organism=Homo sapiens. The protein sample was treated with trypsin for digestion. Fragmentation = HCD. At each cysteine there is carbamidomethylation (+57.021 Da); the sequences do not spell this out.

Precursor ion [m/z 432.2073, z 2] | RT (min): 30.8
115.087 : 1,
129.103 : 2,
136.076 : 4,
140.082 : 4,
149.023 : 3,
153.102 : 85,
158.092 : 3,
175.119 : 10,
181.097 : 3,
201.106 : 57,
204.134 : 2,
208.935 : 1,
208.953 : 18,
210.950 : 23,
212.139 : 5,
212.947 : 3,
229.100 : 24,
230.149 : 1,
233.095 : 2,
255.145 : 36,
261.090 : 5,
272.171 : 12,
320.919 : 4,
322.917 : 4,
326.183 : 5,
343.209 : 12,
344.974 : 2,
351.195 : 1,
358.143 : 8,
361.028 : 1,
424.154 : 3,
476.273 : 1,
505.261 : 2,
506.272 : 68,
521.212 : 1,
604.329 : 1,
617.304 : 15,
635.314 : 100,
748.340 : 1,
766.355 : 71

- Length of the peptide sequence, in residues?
  Length: 7 residues.

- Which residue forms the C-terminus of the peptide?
  Arginine (R).

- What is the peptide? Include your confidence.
  PMEYAPR
P(correct): 99%
Could also be: none close

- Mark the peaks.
  136.076 is imm Y, 158.092 is y1-NH3, 175.119 is y1, 201.106 is a2, 229.100 is b2, 233.095 is internal-ME-CO, 255.145 is y2-NH3, 261.090 is internal-ME, 272.171 is y2, 326.183 is y3-NH3, 343.209 is y3, 358.143 is b3, 424.154 is internal-MEY, 506.272 is y4, 521.212 is b4, 617.304 is y5-H2O, 635.314 is y5, 748.340 is y6-H2O, 766.355 is y6

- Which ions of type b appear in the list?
  b2, b3 and b4.

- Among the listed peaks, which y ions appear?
  y1, y2, y3, y4, y5 and y6.

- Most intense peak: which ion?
  m/z: 635.314 | Ion: y5 | Description: the last 5 residues (EYAPR), charge 1+